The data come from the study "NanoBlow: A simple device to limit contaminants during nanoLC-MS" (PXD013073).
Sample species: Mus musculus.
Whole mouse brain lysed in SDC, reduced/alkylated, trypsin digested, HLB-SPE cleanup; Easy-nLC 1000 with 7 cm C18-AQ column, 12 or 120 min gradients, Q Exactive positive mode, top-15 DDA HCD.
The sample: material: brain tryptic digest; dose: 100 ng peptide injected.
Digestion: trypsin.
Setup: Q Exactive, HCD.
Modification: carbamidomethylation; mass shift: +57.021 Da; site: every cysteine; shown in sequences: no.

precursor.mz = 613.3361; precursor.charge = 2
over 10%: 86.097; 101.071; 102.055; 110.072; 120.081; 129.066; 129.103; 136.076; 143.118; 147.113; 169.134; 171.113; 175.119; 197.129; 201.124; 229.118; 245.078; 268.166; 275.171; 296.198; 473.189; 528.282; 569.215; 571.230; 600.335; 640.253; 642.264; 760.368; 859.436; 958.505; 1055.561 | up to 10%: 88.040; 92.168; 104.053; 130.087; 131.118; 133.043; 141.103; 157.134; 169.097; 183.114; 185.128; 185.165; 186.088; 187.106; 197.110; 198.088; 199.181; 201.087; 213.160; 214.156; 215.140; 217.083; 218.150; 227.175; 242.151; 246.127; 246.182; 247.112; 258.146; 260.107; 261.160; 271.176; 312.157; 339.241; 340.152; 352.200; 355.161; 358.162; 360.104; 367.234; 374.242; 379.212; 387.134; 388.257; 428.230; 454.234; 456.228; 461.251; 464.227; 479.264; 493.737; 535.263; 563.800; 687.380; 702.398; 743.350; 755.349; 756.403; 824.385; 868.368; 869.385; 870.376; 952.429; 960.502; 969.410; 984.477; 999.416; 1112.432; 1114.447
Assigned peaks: y1 +K = 147.113, y2 +V = 246.182, y3 +Q = 374.242, y5 +PE = 600.335, y6 +C = 760.368, y7 +V = 859.436, y8 +V = 958.505, y9 +P = 1055.561, y9++ = 528.282, y10++ +A = 563.800, b2 +VA = 171.113, b3 +P = 268.166, b4 +V = 367.234, y1-H2O = 129.103, y1-NH3 = 130.087, a2 = 143.118, a4 = 339.241, PVV internal = 296.198, PEQ internal = 355.161, CPE internal = 387.134, PVVC internal = 456.228, Q immonium = 101.071, E immonium = 102.055, C(cam) immonium = 133.043
Possible identities:
- VAPVVCPEQVK | 0.99
Modified residues: only the fixed ones
Formula: C54H92N14O16S
Calculated monoisotopic mass: 1224.6536 Da
Precursor error: +3.3 ppm
Share of listed intensity explained: 40%
From protein: Protein IMPACT (Impact, O55091)
Organism: Mus musculus
Measured neutral mass: 1224.658 Da
Cleavage: one end was not made by the enzyme
Residues the ladder does not order: P7-E8